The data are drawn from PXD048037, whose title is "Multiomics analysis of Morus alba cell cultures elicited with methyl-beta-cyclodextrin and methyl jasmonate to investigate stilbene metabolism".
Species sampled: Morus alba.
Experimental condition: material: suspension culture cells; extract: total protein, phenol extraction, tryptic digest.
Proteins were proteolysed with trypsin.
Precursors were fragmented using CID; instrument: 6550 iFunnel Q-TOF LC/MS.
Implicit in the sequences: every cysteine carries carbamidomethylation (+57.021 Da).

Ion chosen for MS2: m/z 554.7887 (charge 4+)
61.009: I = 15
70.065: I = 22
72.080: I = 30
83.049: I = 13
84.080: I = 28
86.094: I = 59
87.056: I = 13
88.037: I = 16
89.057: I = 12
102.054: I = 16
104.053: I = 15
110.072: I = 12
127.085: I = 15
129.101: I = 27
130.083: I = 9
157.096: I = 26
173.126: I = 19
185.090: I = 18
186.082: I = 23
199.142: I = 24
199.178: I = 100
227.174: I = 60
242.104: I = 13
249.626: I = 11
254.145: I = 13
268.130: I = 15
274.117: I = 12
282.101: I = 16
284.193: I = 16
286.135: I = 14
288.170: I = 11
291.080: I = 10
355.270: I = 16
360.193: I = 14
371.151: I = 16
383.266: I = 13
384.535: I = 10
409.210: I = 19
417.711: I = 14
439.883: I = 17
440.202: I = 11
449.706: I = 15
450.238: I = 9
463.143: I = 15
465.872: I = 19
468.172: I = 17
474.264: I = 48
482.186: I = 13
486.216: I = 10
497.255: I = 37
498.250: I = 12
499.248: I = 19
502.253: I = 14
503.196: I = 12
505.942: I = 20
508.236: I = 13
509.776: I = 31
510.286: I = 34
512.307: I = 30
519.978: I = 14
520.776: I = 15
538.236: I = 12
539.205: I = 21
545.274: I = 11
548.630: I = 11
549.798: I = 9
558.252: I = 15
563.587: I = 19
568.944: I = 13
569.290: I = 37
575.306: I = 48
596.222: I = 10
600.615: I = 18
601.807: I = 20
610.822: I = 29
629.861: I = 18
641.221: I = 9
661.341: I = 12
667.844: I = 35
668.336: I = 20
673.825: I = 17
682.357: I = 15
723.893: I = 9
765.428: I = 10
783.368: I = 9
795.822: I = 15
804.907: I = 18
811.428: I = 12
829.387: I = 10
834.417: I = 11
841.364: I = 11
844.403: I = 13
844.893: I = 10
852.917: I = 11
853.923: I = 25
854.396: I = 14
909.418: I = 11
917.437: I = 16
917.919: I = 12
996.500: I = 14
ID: IIGVEPSDANAMALSLHHGQR [very strong]
PTMs: none; Elemental formula: C94H154N30O30S; Precursor mass error: +4.0 ppm; Matched intensity: 42%; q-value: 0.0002; Protein: Threonine dehydratase (L484_022629, W9RGL2); Neutral mass: 2215.126 Da; Order not shown by the fragments: P6-D8, S15-H17, G19-R21
Interpreted peaks:
immonium P: 70.065
immonium V: 72.080
immonium L/I: 86.094
immonium N: 87.056
immonium E: 102.054
immonium M: 104.053
immonium H: 110.072
a2: 199.178
b2: 227.174
b3: 284.193
a4: 355.270
y3: 360.193
b4: 383.266
y7-NH3^2+: 409.210
y8^2+: 474.264
y4: 497.255
y9^2+: 509.776
b5: 512.307
y16^3+: 568.944
y10^2+: 575.306
y11-H2O^2+: 601.807
y11^2+: 610.822
y12^2+: 667.844
b8: 811.428
y7: 834.417
y16-NH3^2+: 844.403
y16^2+: 852.917
y17^2+: 917.437
b10: 996.500